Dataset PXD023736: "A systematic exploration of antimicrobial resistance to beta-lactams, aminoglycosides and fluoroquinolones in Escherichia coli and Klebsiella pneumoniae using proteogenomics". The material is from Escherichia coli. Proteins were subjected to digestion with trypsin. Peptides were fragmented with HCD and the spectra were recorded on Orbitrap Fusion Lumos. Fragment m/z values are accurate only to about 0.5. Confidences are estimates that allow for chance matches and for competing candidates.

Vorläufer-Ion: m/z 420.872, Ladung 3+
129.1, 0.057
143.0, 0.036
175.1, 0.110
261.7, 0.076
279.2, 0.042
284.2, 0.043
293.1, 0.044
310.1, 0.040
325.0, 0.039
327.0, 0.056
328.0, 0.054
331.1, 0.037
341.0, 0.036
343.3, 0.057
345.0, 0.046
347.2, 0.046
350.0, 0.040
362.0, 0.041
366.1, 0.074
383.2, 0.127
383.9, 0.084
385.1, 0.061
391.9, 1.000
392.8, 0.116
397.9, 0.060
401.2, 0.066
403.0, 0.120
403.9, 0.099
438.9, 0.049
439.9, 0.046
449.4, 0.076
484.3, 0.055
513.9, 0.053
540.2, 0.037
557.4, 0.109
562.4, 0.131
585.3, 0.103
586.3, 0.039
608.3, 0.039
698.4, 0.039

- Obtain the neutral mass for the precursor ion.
  That works out to 1259.594 Da: (m/z − 1.00728) × 3.

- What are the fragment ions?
  175.1	y1
401.2	y3
391.9	y6(2+)
449.4	y7(2+)
513.9	y8(2+)
557.4	y4 or y9(2+)

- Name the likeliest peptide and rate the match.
  M[Oxidation]SEDPKRPER (high, 99%)

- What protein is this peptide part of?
  Chromosome partition protein MukB (mukB, Q8XDG0), residues 1173 to 1182.

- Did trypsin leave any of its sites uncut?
  Missed cleavage count: 1; located after K6.

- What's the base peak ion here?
  m/z 391.9 is labelled y6(2+), which refers to the last 6 residues (PKRPER), charge 2+.

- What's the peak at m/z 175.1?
  m/z 175.1 is identified as y1, representing the last residue (R), charge 1+.